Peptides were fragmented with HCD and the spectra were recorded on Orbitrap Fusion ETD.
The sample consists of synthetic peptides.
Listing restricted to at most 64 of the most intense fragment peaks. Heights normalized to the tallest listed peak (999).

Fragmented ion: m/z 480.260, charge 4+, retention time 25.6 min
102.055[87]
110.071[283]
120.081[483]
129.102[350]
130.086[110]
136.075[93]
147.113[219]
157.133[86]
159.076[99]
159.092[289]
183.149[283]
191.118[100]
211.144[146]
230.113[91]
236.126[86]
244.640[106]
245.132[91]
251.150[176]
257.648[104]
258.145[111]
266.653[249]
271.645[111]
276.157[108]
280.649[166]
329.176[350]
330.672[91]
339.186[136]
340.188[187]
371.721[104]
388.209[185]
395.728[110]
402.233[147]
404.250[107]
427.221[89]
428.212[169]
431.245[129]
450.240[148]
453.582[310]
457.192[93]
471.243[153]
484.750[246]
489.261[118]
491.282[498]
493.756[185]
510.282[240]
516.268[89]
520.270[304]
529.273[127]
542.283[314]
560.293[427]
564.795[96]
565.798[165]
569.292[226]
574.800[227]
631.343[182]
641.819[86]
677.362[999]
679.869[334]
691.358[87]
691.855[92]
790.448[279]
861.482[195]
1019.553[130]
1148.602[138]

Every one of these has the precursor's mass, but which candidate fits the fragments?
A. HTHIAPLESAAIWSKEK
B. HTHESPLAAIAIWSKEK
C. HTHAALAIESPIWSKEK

Choice A (HTHIAPLESAAIWSKEK).

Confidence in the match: confident, 99%
Matched peaks:
147.113,y1
276.157,y2
404.250,y3
491.282,y4
677.362,y5
339.186,y5++
790.448,y6
395.728,y6++
861.482,y7
431.245,y7++
1019.553,y9
510.282,y9++
1148.602,y10
574.800,y10++
631.343,y11++
679.869,y12++
453.582,y12+++
489.261,b4
245.132,b4++
560.293,b5
280.649,b5++
329.176,b6++
450.240,b8++
493.756,b9++
529.273,b10++
564.795,b11++
129.102,y1-H2O
130.086,y1-NH3
258.145,y2-H2O
330.672,y5-NH3++
565.798,y10-H2O++
471.243,b4-H2O
236.126,b4-H2O++
542.283,b5-H2O
271.645,b5-H2O++
484.750,b9-H2O++
520.270,b10-H2O++
159.076,internal-SA
183.149,internal-PL-CO
211.144,internal-PL
230.113,internal-SAA
251.150,internal-HI
340.188,internal-PLE
427.221,internal-PLES
569.292,internal-PLESAA
102.055,Imm-E
110.071,Imm-H
159.092,Imm-W